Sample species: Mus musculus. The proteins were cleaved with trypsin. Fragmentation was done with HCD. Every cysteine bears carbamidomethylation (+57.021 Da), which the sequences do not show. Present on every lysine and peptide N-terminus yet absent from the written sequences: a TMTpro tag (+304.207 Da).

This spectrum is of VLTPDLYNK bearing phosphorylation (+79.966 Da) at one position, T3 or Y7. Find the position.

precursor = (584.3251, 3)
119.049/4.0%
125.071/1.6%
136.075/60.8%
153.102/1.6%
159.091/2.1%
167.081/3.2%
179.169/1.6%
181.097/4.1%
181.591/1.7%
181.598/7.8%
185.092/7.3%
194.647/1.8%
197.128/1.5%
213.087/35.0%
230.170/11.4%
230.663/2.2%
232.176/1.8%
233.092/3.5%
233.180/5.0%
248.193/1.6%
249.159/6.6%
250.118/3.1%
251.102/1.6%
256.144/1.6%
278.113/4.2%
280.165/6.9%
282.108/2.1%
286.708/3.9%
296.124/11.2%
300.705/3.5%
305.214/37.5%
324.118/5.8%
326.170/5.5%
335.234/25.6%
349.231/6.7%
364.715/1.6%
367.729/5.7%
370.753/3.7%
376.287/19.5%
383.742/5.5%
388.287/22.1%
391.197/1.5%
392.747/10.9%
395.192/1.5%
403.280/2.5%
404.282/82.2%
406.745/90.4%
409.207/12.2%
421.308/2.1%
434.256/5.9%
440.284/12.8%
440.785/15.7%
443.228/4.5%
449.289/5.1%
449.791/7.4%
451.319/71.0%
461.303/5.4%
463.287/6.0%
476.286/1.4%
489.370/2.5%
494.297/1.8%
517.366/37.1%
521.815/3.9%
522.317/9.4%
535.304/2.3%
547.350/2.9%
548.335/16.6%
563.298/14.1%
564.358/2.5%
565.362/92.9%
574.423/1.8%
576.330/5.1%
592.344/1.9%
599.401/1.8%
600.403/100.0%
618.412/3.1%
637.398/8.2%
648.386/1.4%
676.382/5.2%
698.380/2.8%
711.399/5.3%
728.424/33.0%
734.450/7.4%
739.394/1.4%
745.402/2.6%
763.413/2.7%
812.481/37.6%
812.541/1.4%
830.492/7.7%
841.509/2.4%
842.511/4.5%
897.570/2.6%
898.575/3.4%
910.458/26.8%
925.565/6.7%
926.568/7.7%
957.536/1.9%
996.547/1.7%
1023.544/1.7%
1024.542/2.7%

A modification at T3 accounts for b3 at 698.380, y3 at 728.424 and b5 at 910.458, whereas one at Y7 does not. T3 is the site: VLT(ph)PDLYNK.

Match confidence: 99%
Fragment assignments:
m/z 136.075: Y immonium
m/z 185.092: int. PD-CO
m/z 213.087: int. PD
m/z 250.118: int. YN-CO
m/z 278.113: int. YN
m/z 305.214: whole tag
m/z 326.170: int. PDL
m/z 364.715: y3++
m/z 376.287: a1
m/z 391.197: int. LYN
m/z 404.282: b1
m/z 451.319: y1
m/z 489.370: a2
m/z 517.366: b2
m/z 547.350: y2-H2O
m/z 548.335: y2-NH3
m/z 565.362: y2
m/z 600.403: b3-H3PO4
m/z 698.380: b3
m/z 711.399: y3-NH3
m/z 728.424: y3
m/z 812.481: b5-H3PO4
m/z 841.509: y4
m/z 910.458: b5
m/z 925.565: b6-H3PO4
m/z 926.568: b6-H3PO4 isotope
m/z 1023.544: b6